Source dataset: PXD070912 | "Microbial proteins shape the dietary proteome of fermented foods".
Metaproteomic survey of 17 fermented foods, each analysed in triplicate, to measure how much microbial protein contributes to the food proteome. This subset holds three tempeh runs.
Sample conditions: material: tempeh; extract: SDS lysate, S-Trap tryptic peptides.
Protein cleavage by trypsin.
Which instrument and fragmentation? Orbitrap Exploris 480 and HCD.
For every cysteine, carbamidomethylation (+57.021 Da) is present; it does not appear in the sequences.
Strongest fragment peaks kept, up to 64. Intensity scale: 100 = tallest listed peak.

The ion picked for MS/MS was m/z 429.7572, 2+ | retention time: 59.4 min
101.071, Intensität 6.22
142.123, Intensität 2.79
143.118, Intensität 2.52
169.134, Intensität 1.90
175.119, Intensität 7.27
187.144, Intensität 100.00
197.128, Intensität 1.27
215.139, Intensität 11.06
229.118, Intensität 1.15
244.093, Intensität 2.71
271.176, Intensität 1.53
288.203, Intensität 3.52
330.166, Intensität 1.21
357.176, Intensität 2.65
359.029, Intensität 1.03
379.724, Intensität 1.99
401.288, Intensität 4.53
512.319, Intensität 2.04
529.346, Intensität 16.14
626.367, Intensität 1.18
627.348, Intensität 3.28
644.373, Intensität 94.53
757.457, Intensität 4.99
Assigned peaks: 101.07 (Imm-Q); 175.12 (y1); 187.14 (a2); 197.13 (b2-H2O); 215.14 (b2); 229.12 (int ID); 244.09 (int DQ); 271.18 (y2-NH3); 288.20 (y2); 330.17 (b3); 357.18 (int IDQ); 401.29 (y3); 512.32 (y4-NH3); 529.35 (y4); 626.37 (y5-H2O); 627.35 (y5-NH3); 644.37 (y5); 757.46 (y6)
Proposed sequence: TIDQLLR
Conf.: 0.95
Theoretical neutral mass: 857.4971 Da
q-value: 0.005
Measured neutral mass: 857.500 Da